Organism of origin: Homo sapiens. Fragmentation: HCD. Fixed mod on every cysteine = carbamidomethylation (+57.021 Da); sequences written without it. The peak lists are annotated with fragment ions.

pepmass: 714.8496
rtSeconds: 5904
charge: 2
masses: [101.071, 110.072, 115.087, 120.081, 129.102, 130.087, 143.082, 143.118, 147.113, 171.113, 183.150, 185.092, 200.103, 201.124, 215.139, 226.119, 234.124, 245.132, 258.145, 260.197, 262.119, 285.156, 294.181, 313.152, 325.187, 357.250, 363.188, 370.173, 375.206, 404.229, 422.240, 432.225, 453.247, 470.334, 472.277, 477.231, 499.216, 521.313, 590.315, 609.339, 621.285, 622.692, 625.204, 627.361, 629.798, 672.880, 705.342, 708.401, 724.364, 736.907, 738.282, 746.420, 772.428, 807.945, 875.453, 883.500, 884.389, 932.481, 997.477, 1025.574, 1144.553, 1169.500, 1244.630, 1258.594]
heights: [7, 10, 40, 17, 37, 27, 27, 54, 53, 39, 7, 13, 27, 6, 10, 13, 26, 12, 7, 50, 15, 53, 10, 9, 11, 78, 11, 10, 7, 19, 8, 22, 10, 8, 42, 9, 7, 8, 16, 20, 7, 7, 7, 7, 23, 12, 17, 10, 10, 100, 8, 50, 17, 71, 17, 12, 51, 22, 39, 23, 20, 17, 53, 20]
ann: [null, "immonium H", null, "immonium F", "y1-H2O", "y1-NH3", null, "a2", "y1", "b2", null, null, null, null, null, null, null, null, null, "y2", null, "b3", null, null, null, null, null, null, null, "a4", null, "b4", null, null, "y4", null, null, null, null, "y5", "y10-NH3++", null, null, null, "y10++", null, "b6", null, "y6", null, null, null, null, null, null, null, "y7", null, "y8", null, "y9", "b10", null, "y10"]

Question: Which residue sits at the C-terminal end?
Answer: Lysine [K].

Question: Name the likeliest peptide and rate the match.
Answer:
1) AVNFICDHPDIK: almost certain

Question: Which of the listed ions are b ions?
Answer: b2, b3, b4, b6 and b10.

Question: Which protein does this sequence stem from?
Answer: Methylmalonate-semialdehyde/malonate-semialdehyde dehydrogenase [acylating], mitochondrial (ALDH6A1, Q02252), residues 244 to 255.

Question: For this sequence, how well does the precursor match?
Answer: Error -1.5 ppm vs. calculated m/z 714.8506.

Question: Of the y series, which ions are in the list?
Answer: y1, y2, y4, y5, y6, y7, y8, y9 and y10.